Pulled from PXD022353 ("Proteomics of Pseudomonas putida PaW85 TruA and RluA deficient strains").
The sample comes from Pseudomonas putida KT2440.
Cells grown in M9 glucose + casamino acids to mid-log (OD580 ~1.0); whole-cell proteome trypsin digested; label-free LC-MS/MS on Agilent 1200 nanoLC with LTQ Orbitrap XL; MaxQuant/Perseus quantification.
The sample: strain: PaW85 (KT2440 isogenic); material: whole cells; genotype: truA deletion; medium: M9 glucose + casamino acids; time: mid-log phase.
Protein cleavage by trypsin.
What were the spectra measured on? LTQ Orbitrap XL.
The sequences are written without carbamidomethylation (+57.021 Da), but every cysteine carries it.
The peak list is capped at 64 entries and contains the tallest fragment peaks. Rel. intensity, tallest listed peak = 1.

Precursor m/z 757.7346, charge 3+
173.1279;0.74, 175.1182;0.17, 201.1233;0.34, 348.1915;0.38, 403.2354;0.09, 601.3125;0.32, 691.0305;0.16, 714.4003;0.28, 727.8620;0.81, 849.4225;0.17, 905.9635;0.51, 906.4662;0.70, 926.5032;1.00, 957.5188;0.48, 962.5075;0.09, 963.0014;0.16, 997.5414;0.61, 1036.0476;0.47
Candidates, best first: {"SIFIIKDIRYENEAAFWR": "90%"}
Modified residues: none
Calculated monoisotopic mass: 2270.1848 Da
Error: -1.2 ppm
Matched intensity: 63%
Protein: dGMP, dTMP, dhydroxyCMP kinase (PP_1964, Q88LG8)
Position in protein: 192-209
Neutral mass: 2270.182 Da
What each peak is: 175.1182 [y1], 727.8620 [y11++], 849.4225 [y13++], 905.9635 [y14++], 962.5075 [y15++], 1036.0476 [y16++], 691.0305 [y16+++], 201.1233 [b2], 348.1915 [b3], 173.1279 [a2], 906.4662 [y14++ M+1], 963.0014 [y15++ M+1]